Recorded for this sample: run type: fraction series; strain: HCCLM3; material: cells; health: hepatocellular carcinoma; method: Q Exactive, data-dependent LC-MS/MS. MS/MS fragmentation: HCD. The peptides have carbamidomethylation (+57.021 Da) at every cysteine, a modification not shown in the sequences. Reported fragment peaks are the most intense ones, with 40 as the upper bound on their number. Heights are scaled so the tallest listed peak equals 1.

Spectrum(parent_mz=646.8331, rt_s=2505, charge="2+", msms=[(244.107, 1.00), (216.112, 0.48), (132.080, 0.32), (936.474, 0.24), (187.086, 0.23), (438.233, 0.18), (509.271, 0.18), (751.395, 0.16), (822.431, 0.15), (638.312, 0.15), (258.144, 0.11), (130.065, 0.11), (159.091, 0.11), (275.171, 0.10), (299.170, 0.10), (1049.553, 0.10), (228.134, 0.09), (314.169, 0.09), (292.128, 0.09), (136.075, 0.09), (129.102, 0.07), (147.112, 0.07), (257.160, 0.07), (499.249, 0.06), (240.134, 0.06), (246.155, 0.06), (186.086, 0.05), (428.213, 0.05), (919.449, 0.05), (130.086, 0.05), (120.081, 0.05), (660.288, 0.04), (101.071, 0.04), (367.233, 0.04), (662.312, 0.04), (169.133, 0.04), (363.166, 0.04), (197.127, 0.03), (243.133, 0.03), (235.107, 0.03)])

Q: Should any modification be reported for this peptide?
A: Modifications to report: none.

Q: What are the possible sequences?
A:
  GWINALEAYQK, confident, 99%

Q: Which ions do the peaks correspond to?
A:
- imm. Q, 101.071
- y1-H2O, 129.102
- y1-NH3, 130.086
- imm. Y, 136.075
- y1, 147.112
- imm. W, 159.091
- internal NA, 186.086
- a2, 216.112
- internal IN, 228.134
- internal AY, 235.107
- internal LE, 243.133
- b2, 244.107
- y2-H2O, 257.160
- y2-NH3, 258.144
- y2, 275.171
- internal YQ, 292.128
- internal INA, 299.170
- internal ALE, 314.169
- internal AYQ, 363.166
- internal NALE, 428.213
- y3, 438.233
- y4, 509.271
- y5, 638.312
- y6, 751.395
- y7, 822.431
- y8-NH3, 919.449
- y8, 936.474
- y9, 1049.553

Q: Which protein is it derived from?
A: Cytosolic non-specific dipeptidase (CNDP2, Q96KP4), residues 139 to 149.

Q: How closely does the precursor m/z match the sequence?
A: The computed m/z is 646.8353; the error is therefore -3.4 ppm.

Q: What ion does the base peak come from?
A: m/z 244.107 = b2; the first 2 residues (GW), charge 1+.